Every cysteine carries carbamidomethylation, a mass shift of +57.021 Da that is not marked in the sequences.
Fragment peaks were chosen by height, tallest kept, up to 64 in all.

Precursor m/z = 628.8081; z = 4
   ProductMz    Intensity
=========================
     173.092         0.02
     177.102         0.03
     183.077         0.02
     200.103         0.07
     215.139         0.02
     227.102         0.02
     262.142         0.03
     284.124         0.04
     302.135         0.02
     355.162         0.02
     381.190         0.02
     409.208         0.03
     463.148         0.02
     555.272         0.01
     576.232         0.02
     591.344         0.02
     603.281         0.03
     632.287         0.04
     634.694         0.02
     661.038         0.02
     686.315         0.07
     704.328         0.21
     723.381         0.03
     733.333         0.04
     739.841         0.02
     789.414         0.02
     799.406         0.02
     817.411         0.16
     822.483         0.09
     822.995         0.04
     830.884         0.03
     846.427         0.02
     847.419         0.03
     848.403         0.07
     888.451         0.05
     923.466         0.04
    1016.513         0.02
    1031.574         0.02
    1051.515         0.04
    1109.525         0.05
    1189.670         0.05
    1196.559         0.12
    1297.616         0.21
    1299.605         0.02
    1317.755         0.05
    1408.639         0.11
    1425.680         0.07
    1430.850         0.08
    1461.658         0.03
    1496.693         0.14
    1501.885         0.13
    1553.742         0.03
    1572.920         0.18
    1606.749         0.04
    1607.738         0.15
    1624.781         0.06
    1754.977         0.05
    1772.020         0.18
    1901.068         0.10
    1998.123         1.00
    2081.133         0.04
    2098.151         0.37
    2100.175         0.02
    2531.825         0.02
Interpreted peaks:
ion	m/z
y2	262.14
y3	409.21
internal-MDDT	463.15
y9 2+	555.27
b5	603.28
b6-H2O	686.32
b6	704.33
y5	723.38
y13-H2O 2+	739.84
a7	789.41
b7-H2O	799.41
b7	817.41
b16 2+	830.88
y15 2+	848.40
b8	888.45
y7	923.47
b9	1016.51
y9	1109.53
y10	1196.56
y11	1297.62
b12-NH3	1299.61
y12-NH3	1408.64
y12	1425.68
y13	1496.69
y14-H2O	1606.75
y14-NH3	1607.74
y14	1624.78
Shortlist:
1) KLMDDTIAQAQTSGEAEKWFDK - 0.99
Modifications: none | Chemical formula: C109H170N28O38S | Precursor mass error: +3.2 ppm | Backbone bonds with an ion: 14 of 21 | Observed mass: 2511.203 Da

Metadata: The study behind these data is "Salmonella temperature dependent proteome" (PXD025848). Sample source (organism): Salmonella enterica subsp. enterica serovar Typhimurium str. 14028S. The study examines how Salmonella Typhimurium adapts its proteome to growth outside the host, combining nutrient-rich (LB) or minimal (PCN) medium with growth temperatures from 8 °C to 37 °C. Whole-cell lysates of wild-type cultures at late-log phase were analysed by label-free quantification, with three biological replicates per condition. Each lower temperature was compared with 37 °C in the same medium. The sample: strain: 14028s (NCTC 12023); genotype: wild type; material: whole cell lysate; treatment: growth temperature 20 °C; medium: LB medium. Peptides were generated by digestion with trypsin. Measurements were performed with Q Exactive as the instrument.